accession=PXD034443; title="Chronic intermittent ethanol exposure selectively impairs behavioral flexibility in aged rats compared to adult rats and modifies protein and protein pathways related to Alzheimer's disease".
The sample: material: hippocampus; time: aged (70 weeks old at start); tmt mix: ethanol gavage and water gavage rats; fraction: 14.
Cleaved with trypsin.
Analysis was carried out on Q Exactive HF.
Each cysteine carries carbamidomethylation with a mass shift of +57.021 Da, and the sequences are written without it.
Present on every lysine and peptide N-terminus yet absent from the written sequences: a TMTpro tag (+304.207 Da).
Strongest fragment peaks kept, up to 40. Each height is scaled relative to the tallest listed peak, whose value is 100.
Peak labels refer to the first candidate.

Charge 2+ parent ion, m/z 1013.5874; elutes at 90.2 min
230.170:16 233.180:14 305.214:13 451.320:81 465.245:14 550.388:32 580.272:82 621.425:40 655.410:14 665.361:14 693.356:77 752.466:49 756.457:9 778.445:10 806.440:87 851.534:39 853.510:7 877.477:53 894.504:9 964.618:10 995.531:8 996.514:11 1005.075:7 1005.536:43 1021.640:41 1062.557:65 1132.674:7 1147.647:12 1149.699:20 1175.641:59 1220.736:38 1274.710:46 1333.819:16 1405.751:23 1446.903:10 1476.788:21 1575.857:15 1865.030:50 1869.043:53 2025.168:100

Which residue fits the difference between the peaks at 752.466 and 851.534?
A difference of 99.068 is observed; it matches valine (V), residue mass 99.068.

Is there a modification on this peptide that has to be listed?
No, nothing to report.

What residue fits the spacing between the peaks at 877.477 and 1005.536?
Gap: 128.059 | Match: glutamine (Q) | Residue mass: 128.059

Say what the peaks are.
  806.440 b4
  580.272 b2
  451.320 y1
  693.356 b3
  1062.557 b7
  1175.641 b8
  877.477 b5
  752.466 y4
  1274.710 b9
  1005.536 b6
  1021.640 y7
  621.425 y3
  851.534 y5
  1220.736 y9
  550.388 y2
  1405.751 b10
  1476.788 b11
  1149.699 y8
  1333.819 y10
  1575.857 b12
  465.245 b1
  665.361 a3
  305.214 intact tag
  1147.647 a8
  778.445 a4
  1446.903 y11
  964.618 y6
  1005.075 precursor-NH3^2
  1132.674 y8-NH3

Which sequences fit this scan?
CDIIAQGIVMAVK - 99%

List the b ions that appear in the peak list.
b1, b2, b3, b4, b5, b6, b7, b8, b9, b10, b11 and b12.

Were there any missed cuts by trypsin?
No site was missed.